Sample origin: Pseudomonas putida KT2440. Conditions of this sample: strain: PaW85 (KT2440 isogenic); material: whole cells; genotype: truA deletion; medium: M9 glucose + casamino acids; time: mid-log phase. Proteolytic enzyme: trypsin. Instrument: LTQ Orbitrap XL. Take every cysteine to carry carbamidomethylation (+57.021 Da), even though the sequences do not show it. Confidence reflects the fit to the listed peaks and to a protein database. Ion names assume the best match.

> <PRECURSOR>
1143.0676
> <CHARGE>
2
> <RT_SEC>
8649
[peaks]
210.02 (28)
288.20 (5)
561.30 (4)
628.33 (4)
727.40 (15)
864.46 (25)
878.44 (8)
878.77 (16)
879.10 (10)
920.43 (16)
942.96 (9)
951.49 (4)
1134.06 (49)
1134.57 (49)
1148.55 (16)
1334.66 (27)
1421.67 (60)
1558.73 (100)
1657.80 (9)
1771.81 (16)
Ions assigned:
288.20  y2
561.30  y5
920.43  y8
1148.55  y10
1334.66  y12
1421.67  y13
1558.73  y14
1657.80  y15
942.96  y17^2
628.33  b6
727.40  b7
864.46  b8
951.49  b9
1134.06  p-18^2
1134.57  p-17^2
Candidates, best first:
  GTLELNVHSSVEVTEESGELR	probable
PTMs: none | Formula: C95H157N27O38 | Theoretical neutral mass: 2284.1183 Da | Explained intensity: 83% | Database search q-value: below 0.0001 | From protein: Large ribosomal subunit protein uL6 (rplF, Q88QM0) | Species: Pseudomonas putida | Residues the ladder does not order: G1-E4, L5-N6, S10-V11, E12-V13, T14-E16, S17-E19, L20-R21